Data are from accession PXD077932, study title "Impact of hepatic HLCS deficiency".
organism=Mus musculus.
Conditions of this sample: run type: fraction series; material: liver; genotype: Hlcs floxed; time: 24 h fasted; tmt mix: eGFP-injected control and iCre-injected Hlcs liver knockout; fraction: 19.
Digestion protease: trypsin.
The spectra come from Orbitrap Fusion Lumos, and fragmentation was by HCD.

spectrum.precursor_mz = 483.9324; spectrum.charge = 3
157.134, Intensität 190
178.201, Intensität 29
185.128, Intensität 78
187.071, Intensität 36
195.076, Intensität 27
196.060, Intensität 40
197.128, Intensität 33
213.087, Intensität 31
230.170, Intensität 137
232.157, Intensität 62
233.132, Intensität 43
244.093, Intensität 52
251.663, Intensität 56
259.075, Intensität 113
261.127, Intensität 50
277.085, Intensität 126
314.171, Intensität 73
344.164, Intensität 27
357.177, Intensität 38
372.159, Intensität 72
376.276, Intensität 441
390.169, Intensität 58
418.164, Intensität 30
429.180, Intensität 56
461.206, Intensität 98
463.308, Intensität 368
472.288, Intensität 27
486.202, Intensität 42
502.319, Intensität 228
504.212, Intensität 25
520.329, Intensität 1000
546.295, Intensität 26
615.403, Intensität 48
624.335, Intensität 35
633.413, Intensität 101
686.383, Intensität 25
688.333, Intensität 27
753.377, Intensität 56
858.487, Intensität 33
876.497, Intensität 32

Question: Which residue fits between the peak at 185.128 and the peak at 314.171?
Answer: A gap of 129.043 fits glutamate (E), residue mass 129.043.

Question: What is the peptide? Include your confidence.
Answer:
1. AIEM(ox)LGGELGSK(tmt), 0.99

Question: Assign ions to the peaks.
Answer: 157.134 a2+, 185.128 b2+, 187.071 int GE, 230.170 intact tag, 232.157 y2++, 233.132 int M(ox)L-CO, 244.093 int GGE, 251.663 y3-H2O++, 259.075 int EM(ox)-H2O, 261.127 int M(ox)L, 277.085 int EM(ox), 314.171 b3+, 357.177 int LGGE, 372.159 int IEM(ox)-H2O, 376.276 y1+, 390.169 int IEM(ox), 461.206 b4+, 463.308 y2+, 502.319 y3-H2O+, 520.329 y3+, 615.403 y4-H2O+, 624.335 y10-H2O++, 633.413 y4+, 688.333 b7+, 753.377 b8-CH4SO+, 858.487 y7-H2O+, 876.497 y7+

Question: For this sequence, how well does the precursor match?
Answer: Error in ppm: +0.4 (calculated m/z 483.9322).

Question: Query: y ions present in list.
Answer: y1, y2, y3, y4 and y7.

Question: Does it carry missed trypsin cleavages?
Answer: No missed cleavages.

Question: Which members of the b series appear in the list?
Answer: b2, b3, b4 and b7.